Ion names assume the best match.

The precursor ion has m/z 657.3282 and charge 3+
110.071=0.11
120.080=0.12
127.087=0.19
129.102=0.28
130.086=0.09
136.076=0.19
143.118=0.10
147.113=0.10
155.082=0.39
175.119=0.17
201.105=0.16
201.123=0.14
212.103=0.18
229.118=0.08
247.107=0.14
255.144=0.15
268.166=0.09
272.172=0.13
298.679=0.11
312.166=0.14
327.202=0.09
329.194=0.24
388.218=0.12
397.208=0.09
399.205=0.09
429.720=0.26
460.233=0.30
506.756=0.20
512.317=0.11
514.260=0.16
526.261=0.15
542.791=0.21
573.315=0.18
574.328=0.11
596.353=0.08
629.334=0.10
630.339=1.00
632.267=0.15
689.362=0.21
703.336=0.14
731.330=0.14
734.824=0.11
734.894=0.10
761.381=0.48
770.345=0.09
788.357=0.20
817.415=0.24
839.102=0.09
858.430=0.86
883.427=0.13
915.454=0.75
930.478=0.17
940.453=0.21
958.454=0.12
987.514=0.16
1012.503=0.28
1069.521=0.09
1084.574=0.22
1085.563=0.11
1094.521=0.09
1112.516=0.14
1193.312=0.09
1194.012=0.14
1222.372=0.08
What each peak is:
| m/z | ion |
|---|---|
| 175.119 | y1 |
| 272.172 | y2 |
| 329.194 | y3 |
| 460.233 | y4 |
| 573.315 | y5 |
| 630.339 | y6 |
| 761.381 | y7 |
| 858.430 | y8 |
| 429.720 | y8^2 |
| 915.454 | y9 |
| 1012.503 | y10 |
| 506.756 | y10^2 |
| 1069.521 | y11 |
| 632.267 | b6 |
| 731.330 | b7 |
| 788.357 | b8 |
| 958.454 | b10 |
| 255.144 | y2-NH3 |
| 312.166 | y3-NH3 |
| 770.345 | b8-H2O |
| 883.427 | b9-H2O |
| 940.453 | b10-H2O |
| 1094.521 | b12-H2O |
| 247.107 | a2 |
| 703.336 | a7 |
| 127.087 | int. GP-CO |
| 155.082 | int. GP |
| 212.103 | int. GPG |
| 268.166 | int. LGP |
| 327.202 | int. GVGL |
| 399.205 | int. PMGL |
| 136.076 | imm(Y) |
Sequences that fit: {"[Gln->pyro-Glu]-QYDGKGVGLGPGPMGLMGPR": 0.99}
Modified residues: cyclisation to pyroglutamate on the N-terminus
Elemental formula: C86H136N24O25S2
Theoretical neutral mass: 1968.9550 Da
Error: +3.9 ppm
Share of listed intensity explained: 65%
Species: Homo sapiens
Order taken from the database: Q1-G6

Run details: The sample originates from Homo sapiens. For these spectra the fragmentation method was HCD.